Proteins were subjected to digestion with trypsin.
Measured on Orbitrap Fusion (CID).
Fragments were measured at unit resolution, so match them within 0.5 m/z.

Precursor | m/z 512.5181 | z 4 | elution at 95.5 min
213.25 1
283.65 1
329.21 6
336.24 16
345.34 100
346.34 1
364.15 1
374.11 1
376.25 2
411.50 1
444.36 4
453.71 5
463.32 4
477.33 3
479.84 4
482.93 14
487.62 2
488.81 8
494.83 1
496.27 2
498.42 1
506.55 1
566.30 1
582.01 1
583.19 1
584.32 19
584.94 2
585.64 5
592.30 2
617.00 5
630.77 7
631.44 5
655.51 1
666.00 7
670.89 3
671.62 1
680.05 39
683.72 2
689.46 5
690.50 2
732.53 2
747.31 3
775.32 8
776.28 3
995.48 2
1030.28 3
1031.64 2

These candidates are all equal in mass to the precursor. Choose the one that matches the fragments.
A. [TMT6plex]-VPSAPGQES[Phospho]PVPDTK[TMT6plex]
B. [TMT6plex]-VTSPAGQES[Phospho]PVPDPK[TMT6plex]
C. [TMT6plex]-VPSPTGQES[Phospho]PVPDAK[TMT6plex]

Candidate A. Series b and y, matched ions: 11 for A, 2 for B and 2 for C.

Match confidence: 99%
Peak annotations:
  329.21 b1
  336.24 y4-H2O++
  345.34 y4++
  477.33 y2
  584.32 b4
  592.30 y3
  670.89 b11-H2O++
  680.05 b11++
  689.46 y4
  690.50 y4 isotope
  995.48 b8